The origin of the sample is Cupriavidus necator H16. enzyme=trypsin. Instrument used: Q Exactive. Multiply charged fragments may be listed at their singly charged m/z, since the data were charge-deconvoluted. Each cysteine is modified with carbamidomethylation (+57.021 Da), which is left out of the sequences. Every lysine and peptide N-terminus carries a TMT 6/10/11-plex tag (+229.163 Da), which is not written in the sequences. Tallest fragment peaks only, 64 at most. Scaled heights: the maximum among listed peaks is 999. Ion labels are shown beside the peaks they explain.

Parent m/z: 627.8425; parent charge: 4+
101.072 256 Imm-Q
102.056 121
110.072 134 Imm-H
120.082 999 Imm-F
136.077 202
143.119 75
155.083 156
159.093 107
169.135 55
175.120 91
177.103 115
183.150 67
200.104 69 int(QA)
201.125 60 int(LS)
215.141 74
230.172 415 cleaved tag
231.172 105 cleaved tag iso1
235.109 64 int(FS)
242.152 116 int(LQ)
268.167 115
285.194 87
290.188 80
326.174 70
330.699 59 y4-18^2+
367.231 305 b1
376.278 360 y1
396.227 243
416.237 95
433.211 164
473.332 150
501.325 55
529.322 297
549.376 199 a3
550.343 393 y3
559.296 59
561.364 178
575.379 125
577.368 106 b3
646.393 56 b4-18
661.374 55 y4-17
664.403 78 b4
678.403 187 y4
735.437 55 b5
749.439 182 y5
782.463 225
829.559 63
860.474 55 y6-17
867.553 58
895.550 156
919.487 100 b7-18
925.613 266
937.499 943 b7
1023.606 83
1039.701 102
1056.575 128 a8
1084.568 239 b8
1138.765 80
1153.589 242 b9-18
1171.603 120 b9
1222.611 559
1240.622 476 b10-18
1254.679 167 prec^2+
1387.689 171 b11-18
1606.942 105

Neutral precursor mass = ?
2507.341 Da, where the mass equals 4 times (m/z − 1.00728).

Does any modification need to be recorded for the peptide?
No, none to report.

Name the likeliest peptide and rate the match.
1. HPLSASDFSSFLLQAQSSK, 0.99